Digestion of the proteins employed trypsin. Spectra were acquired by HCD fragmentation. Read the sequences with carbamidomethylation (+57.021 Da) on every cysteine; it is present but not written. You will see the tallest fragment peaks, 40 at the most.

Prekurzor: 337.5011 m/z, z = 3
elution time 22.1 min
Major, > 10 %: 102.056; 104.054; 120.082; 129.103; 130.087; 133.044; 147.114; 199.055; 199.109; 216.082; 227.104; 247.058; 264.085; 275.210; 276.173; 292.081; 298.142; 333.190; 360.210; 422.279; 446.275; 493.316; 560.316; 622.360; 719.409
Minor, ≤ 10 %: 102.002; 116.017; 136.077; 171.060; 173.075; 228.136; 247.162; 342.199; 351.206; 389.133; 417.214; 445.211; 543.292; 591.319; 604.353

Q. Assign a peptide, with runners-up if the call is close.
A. CMPEAFKK (99%)

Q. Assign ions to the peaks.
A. [(147.114, "y1"), (275.210, "y2"), (422.279, "y3"), (493.316, "y4"), (247.162, "y4 2+"), (622.360, "y5"), (719.409, "y6"), (360.210, "y6 2+"), (292.081, "b2"), (389.133, "b3"), (129.103, "y1-H2O"), (130.087, "y1-NH3"), (604.353, "y5-H2O"), (351.206, "y6-H2O 2+"), (417.214, "y7-NH3 2+"), (133.044, "a1"), (264.085, "a2"), (199.109, "int PE-CO"), (227.104, "int PE"), (276.173, "int FK"), (298.142, "int PEA"), (445.211, "int PEAF"), (102.056, "Imm-E"), (104.054, "Imm-M"), (120.082, "Imm-F")]

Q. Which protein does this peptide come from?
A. Ubiquitin carboxyl-terminal hydrolase 24 (USP24, Q9UPU5), residues 179 to 186.

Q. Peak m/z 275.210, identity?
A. m/z 275.210: y2, the last 2 residues (KK), charge 1+.